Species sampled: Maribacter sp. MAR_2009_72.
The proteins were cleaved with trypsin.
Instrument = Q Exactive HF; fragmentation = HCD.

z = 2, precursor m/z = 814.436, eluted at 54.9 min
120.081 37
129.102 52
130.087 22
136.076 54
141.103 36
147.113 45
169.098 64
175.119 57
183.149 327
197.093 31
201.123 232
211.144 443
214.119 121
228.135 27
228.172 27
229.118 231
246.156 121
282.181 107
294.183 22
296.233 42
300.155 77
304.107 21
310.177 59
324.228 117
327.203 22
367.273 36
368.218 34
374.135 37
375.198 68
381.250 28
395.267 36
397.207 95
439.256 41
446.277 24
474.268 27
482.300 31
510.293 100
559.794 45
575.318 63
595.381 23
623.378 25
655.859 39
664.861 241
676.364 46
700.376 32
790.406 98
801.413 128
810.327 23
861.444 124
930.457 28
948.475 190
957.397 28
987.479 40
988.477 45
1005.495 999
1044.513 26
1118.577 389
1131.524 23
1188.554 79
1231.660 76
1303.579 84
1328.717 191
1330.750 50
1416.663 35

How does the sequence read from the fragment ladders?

The 2+ precursor at m/z 814.436 corresponds to a neutral mass of 1626.857 Da.

y series, read from the C-terminus, starting from water plus a proton (19.018):
y1 175.119: +156.101 = R
y2 246.156: +71.037 = A
y3 375.198: +129.042 = E
y4 474.268: +99.070 = V
y5 575.318: +101.050 = T
y6 676.364: +101.046 = T
y7 790.406: +114.042 = N
y8 861.444: +71.038 = A
y9 948.475: +87.031 = S
y10 1005.495: +57.020 = G
y11 1118.577: +113.082 = L/I
y12 1231.660: +113.083 = L/I
y13 1328.717: +97.057 = P
Spacing between the final y ion and MH+: 299.15 = a gap, perhaps L/I + W

The b ladder begins at 1.007 (a proton) and is read from the N-terminus:
b2 229.118: +228.111 = a gap, perhaps D + L/I, or E + V, or M + P
b3 300.155: +71.037 = A
b4 397.207: +97.052 = P
b5 510.293: +113.086 = L/I
b6 623.378: +113.085 = L/I

The steps fix [228.111 Da]APLLGSANTTVEAR, where a mass stands for residues that they leave open. Leu and Ile weigh the same, so both are written L.

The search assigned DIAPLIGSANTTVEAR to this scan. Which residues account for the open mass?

DI weighs 228.111, for the gap of 228.111.
Whole peptide: calculated 1626.858 Da, measured 1626.857.

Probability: 99%
Fragment annotation:
y10: 1005.50
PL internal: 211.14
y11: 1118.58
PL-CO internal: 183.15
y13^2+: 664.86
a2: 201.12
b2: 229.12
y13: 1328.72
y9: 948.48
y8: 861.44
y2: 246.16
PLI internal: 324.23
IAP internal: 282.18
b5: 510.29
y7: 790.41
b4: 397.21
b3: 300.16
y12: 1231.66
y3: 375.20
AP internal: 169.10
y5: 575.32
y1: 175.12
y6: 676.36
y10-NH3: 988.48
y11^2+: 559.79
y10-H2O: 987.48
y13-H2O^2+: 655.86
AP-CO internal: 141.10
IAPL internal: 395.27
y14^2+: 700.38
a5: 482.30
PLIG internal: 381.25
y9-H2O: 930.46
y4: 474.27
b6: 623.38
a6: 595.38